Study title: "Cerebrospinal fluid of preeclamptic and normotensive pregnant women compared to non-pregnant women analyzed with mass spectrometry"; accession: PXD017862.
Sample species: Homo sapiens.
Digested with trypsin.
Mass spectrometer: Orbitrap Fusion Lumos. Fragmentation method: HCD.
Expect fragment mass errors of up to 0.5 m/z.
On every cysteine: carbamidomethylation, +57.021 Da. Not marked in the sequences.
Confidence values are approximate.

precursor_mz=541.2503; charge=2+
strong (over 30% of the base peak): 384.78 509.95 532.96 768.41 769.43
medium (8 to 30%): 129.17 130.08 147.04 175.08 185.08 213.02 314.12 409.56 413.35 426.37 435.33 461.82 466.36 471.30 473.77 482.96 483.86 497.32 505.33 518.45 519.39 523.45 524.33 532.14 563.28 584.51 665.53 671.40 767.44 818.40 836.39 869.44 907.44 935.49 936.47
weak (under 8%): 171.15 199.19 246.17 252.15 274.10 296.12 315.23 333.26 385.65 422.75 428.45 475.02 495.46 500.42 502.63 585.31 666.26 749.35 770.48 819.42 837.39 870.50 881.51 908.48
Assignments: 175.08 [y1 +R] | 413.35 [y3 +TH] | 671.40 [y5 +EQ(+0.98)] | 768.41 [y6 +P] | 384.78 [y6++] | 869.44 [y7 +T] | 435.33 [y7++] | 483.86 [y8++ +P] | 213.02 [b2 +DP] | 314.12 [b3 +T] | 907.44 [b8] | 296.12 [b3-H2O] | 185.08 [a2] | 532.14 [p-H2O++] | 769.43 [y6 13C] | 870.50 [y7 13C] | 908.48 [b8 13C]
Proposed peptide: DPTPEQ(+0.98)THR, probability 95%
Monoisotopic mass: 1080.4836 Da; Precursor error: +2.3 ppm; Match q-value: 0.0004; Protein: Alpha-2-antiplasmin (SERPINF2, P08697); Residues: 73-81; Order taken from the database: E5-Q6, T7-H8